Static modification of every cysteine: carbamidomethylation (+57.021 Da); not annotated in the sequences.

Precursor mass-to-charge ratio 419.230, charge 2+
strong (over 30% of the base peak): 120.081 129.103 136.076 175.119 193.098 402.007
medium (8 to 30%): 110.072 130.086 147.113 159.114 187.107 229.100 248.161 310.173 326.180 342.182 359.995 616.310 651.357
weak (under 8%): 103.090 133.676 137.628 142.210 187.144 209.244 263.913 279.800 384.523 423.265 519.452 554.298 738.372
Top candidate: VSPMLYK, 0.99
Molecular formula: C39H64N8O10S
Theoretical neutral mass: 836.4466 Da
Explained intensity: 48%
Backbone bonds with an ion: 6 of 6
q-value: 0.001
From protein: Cullin-4A (CUL4A, Q13619)
Protein positions: 98-104
Taxon: Homo sapiens
Precursor neutral mass: 836.445 Da
Residues the ladder does not order: none
Labelled peaks: {"y1-H2O": 129.103, "y1-NH3": 130.086, "imm Y": 136.076, "y1": 147.113, "a2": 159.114, "b2": 187.107, "y2": 310.173, "y5^2": 326.180, "PML internal": 342.182, "y3": 423.265, "y4": 554.298, "y5": 651.357, "y6": 738.372}

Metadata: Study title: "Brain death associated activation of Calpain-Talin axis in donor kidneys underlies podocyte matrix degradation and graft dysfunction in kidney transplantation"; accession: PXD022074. Species sampled: Homo sapiens. Sample details: run type: fraction series; material: kidney cortex biopsy, pooled; fraction: gel slice 08. Protease used: trypsin. Instrument | Q Exactive HF.